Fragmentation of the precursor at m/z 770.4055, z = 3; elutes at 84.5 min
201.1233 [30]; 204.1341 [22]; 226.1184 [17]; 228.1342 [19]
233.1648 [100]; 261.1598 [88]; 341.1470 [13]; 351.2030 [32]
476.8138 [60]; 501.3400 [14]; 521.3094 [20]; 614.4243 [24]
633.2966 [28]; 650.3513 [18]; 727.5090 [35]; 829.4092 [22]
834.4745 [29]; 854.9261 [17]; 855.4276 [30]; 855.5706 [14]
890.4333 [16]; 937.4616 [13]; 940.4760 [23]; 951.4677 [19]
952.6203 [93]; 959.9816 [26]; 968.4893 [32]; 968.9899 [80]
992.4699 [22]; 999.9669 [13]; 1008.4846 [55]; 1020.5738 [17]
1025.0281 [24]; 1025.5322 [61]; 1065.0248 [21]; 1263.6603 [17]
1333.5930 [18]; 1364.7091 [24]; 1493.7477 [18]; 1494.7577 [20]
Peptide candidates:
1) LFIGGLNTETNEK(+58.01)ALEAVFGK (0.75)
Observed mass: 2308.195 Da
Annotated peaks:
233.1648	a2
261.1598	b2
968.4893	y18^2
351.2030	y3
855.4276	y15^2 13C
834.4745	y8
959.9816	y18-NH3^2
1364.7091	y12
1025.0281	y19^2
204.1341	y2
1494.7577	y13 13C
521.3094	y5
228.1342	internal-IGG
1493.7477	y13
650.3513	y6
1020.5738	y9
854.9261	y15^2
1263.6603	y11

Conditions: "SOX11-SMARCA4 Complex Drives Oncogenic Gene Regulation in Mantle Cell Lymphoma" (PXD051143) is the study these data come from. The sample is from Homo sapiens. Recorded for this sample: strain: JVM2; material: nuclear protein extract; genotype: BioID2-SOX11 fusion; treatment: doxycycline 0.1 ug/mL and biotin 50 uM; time: 24 h; extract: streptavidin pull-down of biotinylated proteins. Cleaved with trypsin. Mass spectrometer Orbitrap Fusion Lumos, fragmentation HCD.